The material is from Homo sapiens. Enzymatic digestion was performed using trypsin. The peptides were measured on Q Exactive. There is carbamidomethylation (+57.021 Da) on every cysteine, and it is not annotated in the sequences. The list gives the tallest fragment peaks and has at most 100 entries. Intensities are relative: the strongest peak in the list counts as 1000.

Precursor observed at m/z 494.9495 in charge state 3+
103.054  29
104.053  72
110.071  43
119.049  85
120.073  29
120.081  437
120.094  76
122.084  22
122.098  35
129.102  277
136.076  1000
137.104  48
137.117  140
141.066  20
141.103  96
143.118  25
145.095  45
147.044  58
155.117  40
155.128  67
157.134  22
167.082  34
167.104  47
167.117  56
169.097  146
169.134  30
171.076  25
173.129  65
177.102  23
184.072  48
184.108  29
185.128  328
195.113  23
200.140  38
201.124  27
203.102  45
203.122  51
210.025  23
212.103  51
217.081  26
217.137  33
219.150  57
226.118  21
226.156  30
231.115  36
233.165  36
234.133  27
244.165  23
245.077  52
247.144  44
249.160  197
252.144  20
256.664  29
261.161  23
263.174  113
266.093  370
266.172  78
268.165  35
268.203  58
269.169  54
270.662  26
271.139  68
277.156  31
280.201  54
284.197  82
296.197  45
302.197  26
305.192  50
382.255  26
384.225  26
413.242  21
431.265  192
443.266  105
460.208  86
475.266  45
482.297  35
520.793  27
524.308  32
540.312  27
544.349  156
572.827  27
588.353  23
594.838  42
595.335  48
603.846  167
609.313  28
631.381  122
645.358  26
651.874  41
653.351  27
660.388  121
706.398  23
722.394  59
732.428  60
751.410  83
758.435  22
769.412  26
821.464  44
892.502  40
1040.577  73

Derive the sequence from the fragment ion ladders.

The precursor sits at m/z 494.9495 with charge 3+, so the neutral mass is 1481.827 Da.

y ions in order from the C-terminus, measured from water plus a proton (19.018):
y1 185.128: +166.110 = R(+10.01)
y2 284.197: +99.069 = V
y3 431.265: +147.068 = F
y4 544.349: +113.084 = L/I
y5 631.381: +87.032 = S
y6 732.428: +101.047 = T
y(n) 1040.577: +308.149 = a gap, not read here
What is left from the last y ion to MH+: 442.26 = a gap, not read here

Here is the b series, read from the N-terminus and starting from a proton (1.007):
b2 277.156: +276.149 = tentatively L/I + Y, order unknown
b3 443.266: +166.110 = R(+10.01)
b4 540.312: +97.046 = P
b6 751.410: +211.098 = tentatively N + P, order unknown

The steps fix <276.149>R[Label:13C(6)15N(4)]P<211.098>TSLFVR[Label:13C(6)15N(4)], where a mass stands for residues that they leave open. L is written for L/I.

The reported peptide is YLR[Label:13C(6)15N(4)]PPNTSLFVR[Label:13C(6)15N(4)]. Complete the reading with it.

276.149: YL, 276.147 by calculation
211.098: PN, 211.096 by calculation
Whole peptide: calculated 1481.826 Da, measured 1481.827.

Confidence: 99%
Marked peaks: 136.08 (immonium Y), 120.08 (immonium F), 185.13 (y1), 249.16 (a2), 431.27 (y3), 603.85 (y10++), 544.35 (y4), 631.38 (y5), 660.39 (y11++), 443.27 (b3), 751.41 (b6), 284.20 (y2), 1040.58 (y9), 173.13 (internal-SL-CO), 732.43 (y6), 219.15 (internal-FV-CO), 167.12 (y1-H2O), 280.20 (internal-LR[Label:13C(6)15N(4)]), 212.10 (internal-PN), 595.34 (y10-NH3++), 475.27 (internal-R[Label:13C(6)15N(4)]PPN), 247.14 (internal-FV), 594.84 (y10-H2O++), 651.87 (y11-NH3++), 233.17 (internal-LF-CO), 277.16 (b2), 184.11 (internal-PN-CO), 201.12 (internal-SL), 520.79 (y9++), 540.31 (b4), 270.66 (b4++), 261.16 (internal-LF), 195.11 (internal-PP)